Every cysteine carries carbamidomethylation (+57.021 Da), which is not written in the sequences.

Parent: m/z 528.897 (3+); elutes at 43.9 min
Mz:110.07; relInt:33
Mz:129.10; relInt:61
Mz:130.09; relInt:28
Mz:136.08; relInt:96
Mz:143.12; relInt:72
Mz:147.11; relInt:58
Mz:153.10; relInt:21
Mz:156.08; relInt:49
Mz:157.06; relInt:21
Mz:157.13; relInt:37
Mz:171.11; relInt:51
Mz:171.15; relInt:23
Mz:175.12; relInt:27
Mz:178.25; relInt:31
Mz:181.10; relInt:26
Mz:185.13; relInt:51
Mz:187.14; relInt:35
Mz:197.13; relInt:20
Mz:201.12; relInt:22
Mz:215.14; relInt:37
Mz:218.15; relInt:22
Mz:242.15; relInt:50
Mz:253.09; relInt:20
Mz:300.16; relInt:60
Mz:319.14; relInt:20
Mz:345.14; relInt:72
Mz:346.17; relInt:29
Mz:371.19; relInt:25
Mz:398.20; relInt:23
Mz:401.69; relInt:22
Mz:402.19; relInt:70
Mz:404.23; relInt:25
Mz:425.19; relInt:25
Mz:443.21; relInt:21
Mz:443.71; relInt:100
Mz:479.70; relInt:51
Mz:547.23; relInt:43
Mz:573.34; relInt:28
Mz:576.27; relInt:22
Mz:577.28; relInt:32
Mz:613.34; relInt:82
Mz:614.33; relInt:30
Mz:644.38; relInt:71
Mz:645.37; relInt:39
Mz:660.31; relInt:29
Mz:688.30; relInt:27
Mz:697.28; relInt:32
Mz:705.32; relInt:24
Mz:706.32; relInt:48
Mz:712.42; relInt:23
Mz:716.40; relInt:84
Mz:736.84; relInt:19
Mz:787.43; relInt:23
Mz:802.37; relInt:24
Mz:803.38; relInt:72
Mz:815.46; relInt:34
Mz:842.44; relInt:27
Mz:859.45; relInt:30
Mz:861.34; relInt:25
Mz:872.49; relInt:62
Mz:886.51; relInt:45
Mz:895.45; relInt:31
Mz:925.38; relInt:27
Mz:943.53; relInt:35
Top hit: SDELHDPMINNYH
Reliability: leaning, 75%
Precursor neutral mass: 1583.669 Da
Assigned peaks:
- 110.07: H immonium
- 136.08: Y immonium
- 156.08: y1
- 319.14: y2
- 547.23: y4
- 660.31: y5
- 697.28: b6
- 925.38: b8

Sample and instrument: The sample was taken from Moorella thermoacetica ATCC 39073. The protease used was trypsin. Data were collected with HCD fragmentation on Orbitrap Fusion Lumos.